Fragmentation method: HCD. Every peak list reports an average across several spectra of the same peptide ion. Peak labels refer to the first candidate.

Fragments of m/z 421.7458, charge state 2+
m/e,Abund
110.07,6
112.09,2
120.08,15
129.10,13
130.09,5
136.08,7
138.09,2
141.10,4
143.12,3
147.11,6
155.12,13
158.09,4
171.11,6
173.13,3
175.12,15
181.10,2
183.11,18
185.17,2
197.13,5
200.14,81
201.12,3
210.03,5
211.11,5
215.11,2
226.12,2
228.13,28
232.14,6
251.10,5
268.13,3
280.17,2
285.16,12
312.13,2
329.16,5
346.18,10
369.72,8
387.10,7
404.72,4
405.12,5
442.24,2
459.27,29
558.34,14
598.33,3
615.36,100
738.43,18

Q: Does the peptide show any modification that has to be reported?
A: No, nothing to report.

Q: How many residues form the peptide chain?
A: Its length is 8 residues.

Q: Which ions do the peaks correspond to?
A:
y1 +R	175.12
y2 +G	232.14
y3 +N	346.18
y4 +I	459.27
y5 +V	558.34
y6 +G	615.36
b2 +NL	228.13
b3 +G	285.16
y1-17	158.09
y2-17	215.11
y3-17	329.16
y4-17	442.24
y6-17	598.33
b2-17	211.11
b3-17	268.13
a2	200.14
int(LG-28)	143.12
int(LG)	171.11
Imm-R-17	112.09

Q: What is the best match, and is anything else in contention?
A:
* NLGVINGR - 99%